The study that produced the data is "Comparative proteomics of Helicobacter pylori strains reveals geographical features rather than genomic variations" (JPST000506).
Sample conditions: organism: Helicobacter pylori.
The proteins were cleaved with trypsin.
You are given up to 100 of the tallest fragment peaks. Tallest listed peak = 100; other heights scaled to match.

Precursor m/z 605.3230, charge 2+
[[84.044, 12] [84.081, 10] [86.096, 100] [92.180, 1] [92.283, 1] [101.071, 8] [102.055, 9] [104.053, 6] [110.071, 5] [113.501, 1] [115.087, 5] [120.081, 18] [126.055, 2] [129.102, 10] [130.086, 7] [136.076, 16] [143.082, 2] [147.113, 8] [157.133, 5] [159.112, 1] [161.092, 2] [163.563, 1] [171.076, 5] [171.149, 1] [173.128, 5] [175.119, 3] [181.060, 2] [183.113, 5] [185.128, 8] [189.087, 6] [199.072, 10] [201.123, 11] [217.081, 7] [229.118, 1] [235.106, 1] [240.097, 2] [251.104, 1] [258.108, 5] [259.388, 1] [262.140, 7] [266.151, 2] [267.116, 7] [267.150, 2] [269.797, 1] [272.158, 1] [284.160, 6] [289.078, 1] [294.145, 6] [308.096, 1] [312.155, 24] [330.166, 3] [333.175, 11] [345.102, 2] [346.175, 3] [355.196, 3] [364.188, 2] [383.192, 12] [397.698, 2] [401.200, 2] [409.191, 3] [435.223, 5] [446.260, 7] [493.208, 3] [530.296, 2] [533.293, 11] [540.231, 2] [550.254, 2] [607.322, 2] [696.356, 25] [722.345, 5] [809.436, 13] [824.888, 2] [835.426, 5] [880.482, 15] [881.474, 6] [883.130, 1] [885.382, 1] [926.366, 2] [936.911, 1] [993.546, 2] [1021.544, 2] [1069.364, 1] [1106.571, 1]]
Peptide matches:
#1 ESIAIYSIADK | 99%
Formula: C54H88N12O19; Precursor error: +2.1 ppm; Cleavages seen: 9 of 10; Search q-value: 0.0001; Measured neutral mass: 1208.631 Da
Fragment ions:
86.10  imm(L/I)
696.36  y_6
312.16  b_3-H2O
136.08  imm(Y)
880.48  y_8
809.44  y_7
383.19  b_4-H2O
84.04  imm(E-H2O)
333.18  y_3
533.29  y_5
201.12  int SI
84.08  imm(K-NH3)
129.10  y_1-H2O
199.07  b_2-H2O
102.06  a_1
147.11  y_1
185.13  int IA
130.09  y_1-NH3
446.26  y_4
262.14  y_2
217.08  b_2
189.09  a_2
173.13  int SI-CO
157.13  int IA-CO
435.22  int AIYS
183.11  int SI-H2O
330.17  b_3
346.18  int IYS-H2O
364.19  int IYS
401.20  b_4
267.15  y_5^2+
272.16  int SIA
251.10  int YS